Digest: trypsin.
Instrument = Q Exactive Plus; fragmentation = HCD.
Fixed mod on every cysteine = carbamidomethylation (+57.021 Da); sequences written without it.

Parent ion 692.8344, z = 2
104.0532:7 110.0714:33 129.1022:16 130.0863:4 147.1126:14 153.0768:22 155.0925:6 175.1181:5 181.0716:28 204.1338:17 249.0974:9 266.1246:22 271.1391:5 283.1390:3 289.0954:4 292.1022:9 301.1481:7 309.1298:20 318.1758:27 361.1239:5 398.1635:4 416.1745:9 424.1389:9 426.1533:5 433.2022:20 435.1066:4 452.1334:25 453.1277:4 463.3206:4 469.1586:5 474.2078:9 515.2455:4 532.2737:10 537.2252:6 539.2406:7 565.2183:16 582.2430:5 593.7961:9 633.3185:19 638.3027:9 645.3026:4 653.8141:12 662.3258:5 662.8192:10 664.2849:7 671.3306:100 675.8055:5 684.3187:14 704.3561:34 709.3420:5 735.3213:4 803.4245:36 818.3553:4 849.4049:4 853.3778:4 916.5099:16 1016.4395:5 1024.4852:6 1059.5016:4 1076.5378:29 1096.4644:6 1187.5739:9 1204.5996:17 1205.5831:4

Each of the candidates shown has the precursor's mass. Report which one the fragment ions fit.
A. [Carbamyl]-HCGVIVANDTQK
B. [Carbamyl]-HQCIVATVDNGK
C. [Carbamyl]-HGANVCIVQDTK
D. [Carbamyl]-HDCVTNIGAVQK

B, [Carbamyl]-HQCIVATVDNGK.

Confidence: fairly confident
Fragment ions: 803.42 is y8 | 704.36 is y7 | 110.07 is imm. H | 1076.54 is y10 | 181.07 is b1 | 318.18 is y3 | 452.13 is b3-NH3 | 153.08 is a1 | 433.20 is y4 | 309.13 is b2 | 633.32 is y6 | 204.13 is y2 | 1204.60 is y11 | 565.22 is b4-NH3 | 916.51 is y9 | 129.10 is y1-H2O | 684.32 is precursor-NH3²⁺ | 147.11 is y1 | 532.27 is y5 | 1187.57 is y11-NH3 | 416.17 is y4-NH3 | 593.80 is y11-H2O²⁺ | 292.10 is b2-NH3 | 301.15 is y3-NH3 | 664.28 is b5-NH3 | 469.16 is b3 | 582.24 is b4 | 735.32 is b6-NH3 | 130.09 is y1-NH3 | 289.10 is internal-QC | 515.25 is y5-NH3